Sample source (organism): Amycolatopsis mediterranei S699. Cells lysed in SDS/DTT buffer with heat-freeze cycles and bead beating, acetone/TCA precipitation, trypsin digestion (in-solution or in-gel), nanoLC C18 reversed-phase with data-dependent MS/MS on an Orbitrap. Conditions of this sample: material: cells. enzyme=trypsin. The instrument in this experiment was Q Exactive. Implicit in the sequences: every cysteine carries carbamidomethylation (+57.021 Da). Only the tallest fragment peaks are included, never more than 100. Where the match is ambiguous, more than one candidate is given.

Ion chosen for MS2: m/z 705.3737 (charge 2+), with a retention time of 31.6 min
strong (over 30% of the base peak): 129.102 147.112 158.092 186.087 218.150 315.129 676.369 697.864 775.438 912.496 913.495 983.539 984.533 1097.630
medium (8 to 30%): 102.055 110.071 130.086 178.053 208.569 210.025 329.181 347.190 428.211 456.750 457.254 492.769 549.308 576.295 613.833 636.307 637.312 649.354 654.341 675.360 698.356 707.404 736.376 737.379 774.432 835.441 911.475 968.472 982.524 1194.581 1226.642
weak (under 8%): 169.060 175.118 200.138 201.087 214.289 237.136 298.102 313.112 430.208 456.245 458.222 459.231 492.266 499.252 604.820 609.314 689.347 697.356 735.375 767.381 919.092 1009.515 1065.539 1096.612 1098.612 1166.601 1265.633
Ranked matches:
1. NAELAHVVTQEAK	99%
Chemical formula: C60H100N18O21; Calculated monoisotopic mass: 1408.7310 Da; Precursor error: +1.3 ppm; Matched intensity: 41%; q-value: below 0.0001; Taxon: Amycolatopsis mediterranei; Order not fixed by the main ion series: N1-A2, T9-Q10
Ion assignments: 102.055 [imm E], 110.071 [imm H], 129.102 [y1-H2O], 130.086 [y1-NH3], 147.112 [y1], 158.092 [a2], 169.060 [b2-NH3], 186.087 [b2], 200.138 [y2-H2O], 218.150 [y2], 298.102 [b3-NH3], 315.129 [b3], 329.181 [y3-H2O], 347.190 [y3], 428.211 [b4], 456.245 [y8++], 458.222 [y4-NH3], 499.252 [b5], 576.295 [y5], 636.307 [b6], 675.360 [y6], 735.375 [b7], 774.432 [y7], 982.524 [y9]